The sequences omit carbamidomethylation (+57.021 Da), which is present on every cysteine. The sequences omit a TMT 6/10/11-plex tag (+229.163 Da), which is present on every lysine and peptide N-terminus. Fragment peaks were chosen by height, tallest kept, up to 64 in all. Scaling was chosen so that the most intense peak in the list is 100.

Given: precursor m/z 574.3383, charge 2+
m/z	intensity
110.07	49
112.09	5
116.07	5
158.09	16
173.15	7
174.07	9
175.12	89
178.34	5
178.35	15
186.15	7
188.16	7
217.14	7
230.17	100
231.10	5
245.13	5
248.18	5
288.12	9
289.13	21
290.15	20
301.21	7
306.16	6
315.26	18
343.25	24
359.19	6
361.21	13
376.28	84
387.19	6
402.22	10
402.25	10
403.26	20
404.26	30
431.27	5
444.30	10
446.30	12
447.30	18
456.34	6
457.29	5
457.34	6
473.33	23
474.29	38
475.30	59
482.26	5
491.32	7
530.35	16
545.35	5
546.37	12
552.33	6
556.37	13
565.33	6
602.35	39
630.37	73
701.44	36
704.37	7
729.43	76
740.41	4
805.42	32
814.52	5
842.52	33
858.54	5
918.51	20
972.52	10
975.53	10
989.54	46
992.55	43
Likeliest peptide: LTEGVLMR (confidence 0.98)
Mods: only the fixed ones; Monoisotopic mass: 1146.6634 Da; Precursor error: -1.2 ppm; Explained intensity: 45%; Backbone bonds with an ion: 6 of 7; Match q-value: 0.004; From protein: E3 ubiquitin-protein ligase RNF31 (RNF31, Q96EP0); Position in protein: 785-792; Species: Homo sapiens; Observed mass: 1146.662 Da; Stretches of unproven order: E3-G4
Ions assigned:
112.09 → R-NH3 immonium
158.09 → y1-NH3
175.12 → y1
230.17 → intact tag
288.12 → internal TEG
289.13 → y2-NH3
306.16 → y2
315.26 → a1
343.25 → b1
387.19 → internal TEGV
402.22 → y3-NH3
444.30 → b2
545.35 → a3
565.33 → precursor-H2O(2+)
630.37 → b4
701.44 → a5
704.37 → y6
729.43 → b5
805.42 → y7
814.52 → a6
842.52 → b6

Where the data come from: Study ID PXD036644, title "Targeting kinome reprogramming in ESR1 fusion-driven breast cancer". Species listed for the study: Homo sapiens and Mus musculus. The sample: material: patient-derived xenograft tumor; clinical group: ER-positive breast cancer; fraction: 05. Digestion protease: trypsin. Mass spectrometer: LTQ Orbitrap. Fragmentation method: HCD.